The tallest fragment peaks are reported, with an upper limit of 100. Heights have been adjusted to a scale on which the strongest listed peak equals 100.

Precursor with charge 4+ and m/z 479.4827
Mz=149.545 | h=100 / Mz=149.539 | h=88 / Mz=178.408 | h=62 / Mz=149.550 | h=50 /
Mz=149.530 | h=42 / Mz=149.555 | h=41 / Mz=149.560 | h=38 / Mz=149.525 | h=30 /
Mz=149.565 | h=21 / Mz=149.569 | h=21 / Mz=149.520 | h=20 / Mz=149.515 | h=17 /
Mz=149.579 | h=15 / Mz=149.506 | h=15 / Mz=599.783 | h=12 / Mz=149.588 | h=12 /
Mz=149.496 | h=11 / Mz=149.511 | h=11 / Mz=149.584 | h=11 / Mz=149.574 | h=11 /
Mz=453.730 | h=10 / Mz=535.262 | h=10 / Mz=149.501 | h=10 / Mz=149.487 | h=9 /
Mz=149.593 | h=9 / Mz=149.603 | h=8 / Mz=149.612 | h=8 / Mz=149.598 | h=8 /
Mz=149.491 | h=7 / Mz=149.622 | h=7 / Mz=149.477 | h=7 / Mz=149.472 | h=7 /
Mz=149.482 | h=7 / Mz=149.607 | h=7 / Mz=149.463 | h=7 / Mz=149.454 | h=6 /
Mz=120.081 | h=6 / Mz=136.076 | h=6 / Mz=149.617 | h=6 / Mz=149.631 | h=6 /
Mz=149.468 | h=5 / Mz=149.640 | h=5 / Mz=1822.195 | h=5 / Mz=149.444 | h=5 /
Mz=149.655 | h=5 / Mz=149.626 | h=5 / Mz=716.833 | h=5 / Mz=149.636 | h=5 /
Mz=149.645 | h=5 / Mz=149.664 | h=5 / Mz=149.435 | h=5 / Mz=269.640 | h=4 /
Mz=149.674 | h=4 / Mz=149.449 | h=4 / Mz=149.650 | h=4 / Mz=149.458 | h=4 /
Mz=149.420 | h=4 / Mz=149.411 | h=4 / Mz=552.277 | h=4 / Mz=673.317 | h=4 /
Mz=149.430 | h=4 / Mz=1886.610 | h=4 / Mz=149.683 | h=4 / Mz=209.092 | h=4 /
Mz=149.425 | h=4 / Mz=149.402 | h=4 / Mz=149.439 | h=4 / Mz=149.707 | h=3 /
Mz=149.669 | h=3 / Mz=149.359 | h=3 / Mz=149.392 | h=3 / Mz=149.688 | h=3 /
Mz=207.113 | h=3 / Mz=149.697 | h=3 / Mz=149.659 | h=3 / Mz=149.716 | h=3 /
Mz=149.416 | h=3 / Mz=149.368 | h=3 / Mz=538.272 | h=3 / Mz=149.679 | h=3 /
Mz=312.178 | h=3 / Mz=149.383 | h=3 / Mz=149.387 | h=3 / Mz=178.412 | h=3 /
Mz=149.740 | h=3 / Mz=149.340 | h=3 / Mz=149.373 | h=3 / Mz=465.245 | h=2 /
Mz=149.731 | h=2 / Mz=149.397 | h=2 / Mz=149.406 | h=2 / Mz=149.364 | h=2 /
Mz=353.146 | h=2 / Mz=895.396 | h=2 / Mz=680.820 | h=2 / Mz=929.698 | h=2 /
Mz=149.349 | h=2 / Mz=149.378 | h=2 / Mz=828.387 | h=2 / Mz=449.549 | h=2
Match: QPSGLSFEYPRDPEHR
Estimated confidence: probable
Organism: Homo sapiens; Observed mass: 1913.902 Da
Fragment annotation: 312.178 (y2) | 538.272 (y4) | 269.640 (y4²⁺) | 453.730 (y7²⁺) | 535.262 (y8²⁺) | 599.783 (y9²⁺) | 673.317 (y10²⁺) | 716.833 (y11²⁺) | 209.092 (b2-NH3) | 353.146 (b4-NH3) | 465.245 (b5-H2O) | 552.277 (b6-H2O) | 828.387 (b8-H2O) | 120.081 (imm(F)) | 136.076 (imm(Y))

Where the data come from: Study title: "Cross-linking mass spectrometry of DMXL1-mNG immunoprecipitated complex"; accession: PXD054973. Species sampled: Homo sapiens. Cross-linking mass spectrometry was used to capture protein interactions within the DMXL1 complex, which relates to V-ATPase. DMXL1 tagged with mNeonGreen was affinity-purified from U2OS cells and the immune complexes were cross-linked on beads with DSSO. Conditions of this sample: strain: U2OS; material: cells; genotype: DMXL1-mNeonGreen tagged; extract: anti-mNeonGreen immunoprecipitate, DSSO cross-linked peptides. Protease: trypsin. The instrument was Orbitrap Fusion Lumos, and the fragmentation method was HCD.